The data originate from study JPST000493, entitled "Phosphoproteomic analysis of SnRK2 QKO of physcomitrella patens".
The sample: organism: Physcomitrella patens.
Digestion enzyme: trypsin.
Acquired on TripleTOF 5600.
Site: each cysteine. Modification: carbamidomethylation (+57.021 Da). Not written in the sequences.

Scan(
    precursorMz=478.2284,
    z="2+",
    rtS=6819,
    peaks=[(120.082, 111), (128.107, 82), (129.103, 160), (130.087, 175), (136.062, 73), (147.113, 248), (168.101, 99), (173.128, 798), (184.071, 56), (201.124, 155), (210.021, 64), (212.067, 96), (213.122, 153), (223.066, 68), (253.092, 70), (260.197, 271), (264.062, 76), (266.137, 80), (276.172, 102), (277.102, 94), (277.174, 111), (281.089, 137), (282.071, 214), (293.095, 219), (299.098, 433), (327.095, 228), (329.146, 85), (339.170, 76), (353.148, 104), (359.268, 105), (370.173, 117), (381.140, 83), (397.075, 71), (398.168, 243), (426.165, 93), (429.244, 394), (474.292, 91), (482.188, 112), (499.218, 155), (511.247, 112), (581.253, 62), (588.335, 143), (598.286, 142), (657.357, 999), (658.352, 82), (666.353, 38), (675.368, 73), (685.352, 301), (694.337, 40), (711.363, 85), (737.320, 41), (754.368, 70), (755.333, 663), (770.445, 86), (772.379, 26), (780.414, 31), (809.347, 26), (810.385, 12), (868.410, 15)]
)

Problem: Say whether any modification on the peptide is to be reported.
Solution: Affirmative: phosphorylation on S3.

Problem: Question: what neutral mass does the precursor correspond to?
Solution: Applying (m/z − 1.00728) × 2 yields 954.442 Da.

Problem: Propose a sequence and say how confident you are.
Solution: {"SLS[+79.9663]NDVLK": "almost certain, 98%"}

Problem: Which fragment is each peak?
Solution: 129.103 y1-H2O, 130.087 y1-NH3, 147.113 y1, 173.128 a2, 201.124 b2, 260.197 y2, 281.089 internal LS[+79.9663], 329.146 internal NDV, 359.268 y3, 397.075 internal S[+79.9663]ND, 429.244 prec-H3PO4++, 474.292 y4, 499.218 b5-H3PO4, 588.335 y5, 598.286 b6-H3PO4, 657.357 y6-H3PO4, 711.363 b7-H3PO4, 737.320 y6-H2O, 755.333 y6, 770.445 y7-H3PO4, 809.347 b7, 868.410 y7

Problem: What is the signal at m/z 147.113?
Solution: It is y1 at m/z 147.113: the last residue (K), charge 1+.

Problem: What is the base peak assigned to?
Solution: The peak at m/z 657.357 comes from y6-H3PO4, that is, the last 6 residues (SNDVLK), charge 1+ after loss of phosphoric acid.

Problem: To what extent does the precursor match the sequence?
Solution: The m/z calculates to 478.2284, so the error is -0.1 ppm.

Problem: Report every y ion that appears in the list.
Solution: y1, y2, y3, y4, y5, y6 and y7.